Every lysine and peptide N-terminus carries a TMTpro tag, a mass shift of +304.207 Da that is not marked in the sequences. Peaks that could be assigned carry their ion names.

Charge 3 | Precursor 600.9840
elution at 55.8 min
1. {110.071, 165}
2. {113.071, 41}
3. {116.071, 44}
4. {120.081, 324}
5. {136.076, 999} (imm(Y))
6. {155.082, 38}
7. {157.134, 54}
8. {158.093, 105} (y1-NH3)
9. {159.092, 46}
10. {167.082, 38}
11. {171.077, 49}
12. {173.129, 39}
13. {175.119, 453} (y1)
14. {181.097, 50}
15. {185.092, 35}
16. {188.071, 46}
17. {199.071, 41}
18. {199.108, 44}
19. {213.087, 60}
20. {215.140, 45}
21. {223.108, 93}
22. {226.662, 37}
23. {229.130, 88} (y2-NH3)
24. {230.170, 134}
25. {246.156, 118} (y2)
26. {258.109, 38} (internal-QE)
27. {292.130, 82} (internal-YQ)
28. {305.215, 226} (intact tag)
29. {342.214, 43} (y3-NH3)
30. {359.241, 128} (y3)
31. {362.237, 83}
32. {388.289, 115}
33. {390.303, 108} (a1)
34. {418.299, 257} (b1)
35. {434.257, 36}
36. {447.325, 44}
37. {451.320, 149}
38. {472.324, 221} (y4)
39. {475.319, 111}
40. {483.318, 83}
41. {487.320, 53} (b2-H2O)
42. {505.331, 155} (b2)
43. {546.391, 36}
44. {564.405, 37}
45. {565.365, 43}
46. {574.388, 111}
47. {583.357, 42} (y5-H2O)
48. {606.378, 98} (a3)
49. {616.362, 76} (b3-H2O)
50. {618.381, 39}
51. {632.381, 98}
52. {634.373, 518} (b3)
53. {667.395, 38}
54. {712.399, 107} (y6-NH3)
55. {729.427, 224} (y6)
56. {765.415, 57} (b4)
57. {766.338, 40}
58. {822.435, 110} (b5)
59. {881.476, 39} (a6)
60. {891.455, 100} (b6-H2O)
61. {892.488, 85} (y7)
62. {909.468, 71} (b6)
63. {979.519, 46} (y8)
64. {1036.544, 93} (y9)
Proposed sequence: ISEMGSYQELLAR (0.99)
Modified residues: only the fixed ones; Chemical formula: C72[13C]7H130N18[15N]2O25S; Monoisotopic mass: 1799.9412 Da; Explained intensity: 66%; Bond coverage: 11 of 12; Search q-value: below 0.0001; Protein match: Multidrug resistance-associated protein 1 (ABCC1, P33527); Position in protein: 846-858; Taxon: Homo sapiens; Measured neutral mass: 1799.930 Da

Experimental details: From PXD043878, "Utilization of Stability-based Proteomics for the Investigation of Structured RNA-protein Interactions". Taxonomy: Homo sapiens. LNCaP nuclear lysates treated with RNA ligands; SPROX, TPP or triple helix pulldown; iFASP digestion, TMT 16-plex labelling, offline C18 cleanup; LC-MS/MS on Orbitrap Exploris 480. Experimental condition: strain: LNCaP; material: nuclear lysate. The digest was prepared with trypsin. Acquisition: HCD on Orbitrap Exploris 480.